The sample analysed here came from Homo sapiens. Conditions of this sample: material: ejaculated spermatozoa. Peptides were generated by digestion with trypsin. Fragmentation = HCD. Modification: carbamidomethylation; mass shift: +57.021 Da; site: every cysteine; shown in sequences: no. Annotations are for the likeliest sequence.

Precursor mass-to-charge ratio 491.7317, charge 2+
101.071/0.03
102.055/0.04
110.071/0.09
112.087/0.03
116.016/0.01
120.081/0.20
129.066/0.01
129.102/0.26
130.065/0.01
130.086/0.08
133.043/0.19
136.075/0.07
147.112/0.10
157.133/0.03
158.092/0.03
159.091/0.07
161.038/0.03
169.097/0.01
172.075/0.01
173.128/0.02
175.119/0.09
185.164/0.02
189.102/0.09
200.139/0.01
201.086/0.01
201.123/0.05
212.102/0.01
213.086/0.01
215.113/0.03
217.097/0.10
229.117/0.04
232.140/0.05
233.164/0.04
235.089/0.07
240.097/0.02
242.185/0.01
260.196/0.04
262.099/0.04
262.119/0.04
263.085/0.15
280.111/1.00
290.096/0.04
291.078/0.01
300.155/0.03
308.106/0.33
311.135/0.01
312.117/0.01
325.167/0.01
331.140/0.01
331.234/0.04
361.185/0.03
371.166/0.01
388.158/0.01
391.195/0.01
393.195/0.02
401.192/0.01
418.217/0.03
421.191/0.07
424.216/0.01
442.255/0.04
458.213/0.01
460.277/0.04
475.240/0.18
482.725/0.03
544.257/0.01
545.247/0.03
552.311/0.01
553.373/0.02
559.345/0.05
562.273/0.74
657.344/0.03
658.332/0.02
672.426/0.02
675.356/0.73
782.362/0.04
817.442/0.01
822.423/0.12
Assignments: y1 +R = 175.119, y2 +G = 232.140, y3 +W = 418.217, y4 +G = 475.240, y5 +S = 562.273, y6 +I = 675.356, y7 +F = 822.423, b2 +CF = 308.106, b3 +I = 421.191, y1-NH3 = 158.092, y2-NH3 = 215.113, y3-NH3 = 401.192, y4-NH3 = 458.213, y5-H2O = 544.257, y5-NH3 = 545.247, y6-H2O = 657.344, y6-NH3 = 658.332, b2-H2O = 290.096, a1 = 133.043, a2 = 280.111, a3 = 393.195, parent-H2O(2+) = 482.725, IS-CO internal = 173.128, IS internal = 201.123, SGW internal = 331.140, SGWG internal = 388.158, immonium R-NH3 = 112.087, immonium F = 120.081, immonium W = 159.091
Match: CFISGWGR
P(correct): 99%
Chemical formula: C44H63N13O11S
Theoretical neutral mass: 981.4491 Da
Precursor mass error: -0.2 ppm
Explained intensity: 68%
Protein match: Transmembrane protease serine 12 (TMPRSS12, Q86WS5)
Location: 206-213
Organism: Homo sapiens
Observed mass: 981.449 Da
Residues the ladder does not order: none